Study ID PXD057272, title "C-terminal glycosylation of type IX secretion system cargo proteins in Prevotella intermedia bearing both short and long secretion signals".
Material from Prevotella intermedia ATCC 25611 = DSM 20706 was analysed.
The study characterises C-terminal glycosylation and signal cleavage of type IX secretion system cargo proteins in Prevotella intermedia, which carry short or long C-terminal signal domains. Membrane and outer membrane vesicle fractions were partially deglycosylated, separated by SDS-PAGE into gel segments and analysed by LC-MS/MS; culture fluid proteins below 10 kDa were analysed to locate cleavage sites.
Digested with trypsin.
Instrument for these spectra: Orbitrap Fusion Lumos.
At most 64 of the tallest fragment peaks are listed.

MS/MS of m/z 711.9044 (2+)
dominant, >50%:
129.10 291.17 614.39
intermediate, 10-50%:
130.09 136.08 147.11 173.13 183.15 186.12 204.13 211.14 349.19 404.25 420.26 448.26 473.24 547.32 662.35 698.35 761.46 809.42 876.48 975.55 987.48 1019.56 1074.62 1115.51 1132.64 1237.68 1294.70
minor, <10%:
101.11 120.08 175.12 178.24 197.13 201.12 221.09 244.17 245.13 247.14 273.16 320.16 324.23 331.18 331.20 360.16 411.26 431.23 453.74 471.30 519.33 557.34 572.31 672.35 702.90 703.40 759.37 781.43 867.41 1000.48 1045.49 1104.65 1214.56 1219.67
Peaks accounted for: y1 +K at 147.11, y2 +G at 204.13, y3 +S at 291.17, y4 +I at 404.25, y6 +PL at 614.39, y7 +F at 761.46, y8 +D at 876.48, y9 +V at 975.55, y10 +V at 1074.62, y11 +Y at 1237.68, y12 +G at 1294.70, b2 +KG at 186.12, b3 +Y at 349.19, b4 +V at 448.26, b5 +V at 547.32, b6 +D at 662.35, b7 +F at 809.42, b8^2+ +P at 453.74, b9 +L at 1019.56, b10 +I at 1132.64, b11 +S at 1219.67, y1-H2O at 129.10, y1-NH3 at 130.09, y3-H2O at 273.16, b3-H2O at 331.18, b4-NH3 at 431.23, a1 at 101.11, a4 at 420.26, a5 at 519.33, a7 at 781.43, a10 at 1104.65, precursor-H2O^2+ at 702.90, precursor-NH3^2+ at 703.40, internal-IS-CO at 173.13, internal-PL-CO at 183.15, internal-IS at 201.12, internal-PL at 211.14, internal-GY at 221.09, internal-FP at 245.13, internal-GYV at 320.16, internal-PLI at 324.23, internal-DFP at 360.16, internal-PLIS at 411.26, internal-FPLI at 471.30, internal-DFPL at 473.24, imm(F) at 120.08, imm(Y) at 136.08
Candidate peptides:
1. KGYVVDFPLISGK [0.99]
Modifications: none
Formula: C68H107N15O18
Explained intensity: 88%
Bond coverage: 12 of 12
Measured neutral mass: 1421.794 Da
Order taken from the database: none